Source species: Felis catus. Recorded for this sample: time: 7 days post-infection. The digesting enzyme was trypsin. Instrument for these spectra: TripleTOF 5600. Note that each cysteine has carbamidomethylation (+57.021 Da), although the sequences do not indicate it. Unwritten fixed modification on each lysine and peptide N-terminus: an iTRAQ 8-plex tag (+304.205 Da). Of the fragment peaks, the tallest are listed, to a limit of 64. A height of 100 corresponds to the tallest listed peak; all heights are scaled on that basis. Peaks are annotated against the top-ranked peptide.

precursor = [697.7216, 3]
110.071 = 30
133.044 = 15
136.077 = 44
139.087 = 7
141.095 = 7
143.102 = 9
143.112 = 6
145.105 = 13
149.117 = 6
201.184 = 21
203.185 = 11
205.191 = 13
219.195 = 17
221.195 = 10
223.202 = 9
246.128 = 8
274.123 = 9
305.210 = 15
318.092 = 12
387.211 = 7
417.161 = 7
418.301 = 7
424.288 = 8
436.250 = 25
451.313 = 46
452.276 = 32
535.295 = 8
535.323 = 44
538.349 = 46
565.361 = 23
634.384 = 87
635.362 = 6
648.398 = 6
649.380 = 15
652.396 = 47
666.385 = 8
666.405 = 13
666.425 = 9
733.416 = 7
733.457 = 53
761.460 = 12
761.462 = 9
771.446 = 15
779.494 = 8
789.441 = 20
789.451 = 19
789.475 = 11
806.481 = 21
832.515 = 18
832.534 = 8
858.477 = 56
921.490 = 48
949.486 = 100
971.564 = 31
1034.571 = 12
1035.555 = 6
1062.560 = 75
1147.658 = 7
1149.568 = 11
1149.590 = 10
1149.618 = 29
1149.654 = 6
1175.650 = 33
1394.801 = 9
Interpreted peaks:
634.38 b3
733.46 b4
538.35 y2
451.31 y1
136.08 imm(Y)
535.32 b2
1149.62 b8
436.25 b1
649.38 y3-NH3
305.21 intact tag
666.41 y3
1034.57 b7
318.09 int(SDD)
832.53 b5
779.49 y4
417.16 int(VSDD)
648.40 y3-H2O
Shortlist:
1. MVVVVSDDYLQSK - 99%
Modifications: only the fixed ones | Formula: C79[13C]14H155N21[15N]2O28S | Monoisotopic mass: 2090.1543 Da | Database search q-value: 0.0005 | Protein match: Myeloid differentiation primary response protein MyD88 (MYD88, A0ABI7WPI4) | Protein's organism: Felis catus | Precursor neutral mass: 2090.143 Da | Order not shown by the fragments: S6-D7